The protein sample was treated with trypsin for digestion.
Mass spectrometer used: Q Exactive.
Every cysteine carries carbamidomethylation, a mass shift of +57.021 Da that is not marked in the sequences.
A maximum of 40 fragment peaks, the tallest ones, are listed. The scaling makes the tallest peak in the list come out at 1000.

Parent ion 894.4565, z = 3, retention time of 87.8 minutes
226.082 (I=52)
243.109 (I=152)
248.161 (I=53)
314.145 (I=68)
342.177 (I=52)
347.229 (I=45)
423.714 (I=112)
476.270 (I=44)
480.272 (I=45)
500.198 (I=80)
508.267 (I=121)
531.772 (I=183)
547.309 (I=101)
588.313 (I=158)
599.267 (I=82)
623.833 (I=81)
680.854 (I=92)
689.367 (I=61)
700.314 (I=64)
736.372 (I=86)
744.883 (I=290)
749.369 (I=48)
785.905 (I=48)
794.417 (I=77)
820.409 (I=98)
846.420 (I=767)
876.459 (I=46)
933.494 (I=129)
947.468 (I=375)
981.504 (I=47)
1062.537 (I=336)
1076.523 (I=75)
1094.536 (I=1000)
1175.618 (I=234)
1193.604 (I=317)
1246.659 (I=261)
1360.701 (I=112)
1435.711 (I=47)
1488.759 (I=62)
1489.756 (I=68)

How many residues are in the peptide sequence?
Its length is 24 residues.

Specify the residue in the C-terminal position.
Lysine (K)

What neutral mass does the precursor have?
2680.348 Da, found by subtracting 1.00728 from the m/z and multiplying the difference by 3.

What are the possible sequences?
{"WAIHPSQIELANQVFTPSDAEVTK": "secure, 99%"}

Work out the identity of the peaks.
y10 1094.536; y8 846.420; y9 947.468; b9 1062.537; y11 1193.604; b13++ 744.883; b11 1246.659; b10 1175.618; b9++ 531.772; b10++ 588.313; int(NQ) 243.109; b8 933.494; b4 508.267; b12 1360.701; y8++ 423.714; y5 547.309; b7 820.409; b12++ 680.854; b13-NH3++ 736.372; int(PSDAEV) 599.267; b11++ 623.833; int(PSDAE) 500.198; b14++ 794.417; y10-H2O 1076.523; b13 iso1 1489.756; int(ANQ) 314.145; b13 1488.759; y2 248.161; int(NQV) 342.177; b14-NH3++ 785.905; y7 749.369; y13 1435.711; a4 480.272; y3 347.229; y4 476.270

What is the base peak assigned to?
What appears at m/z 1094.536 is y10, namely the last 10 residues (FTPSDAEVTK), charge 1+.

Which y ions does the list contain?
y2, y3, y4, y5, y7, y8, y9, y10, y11 and y13.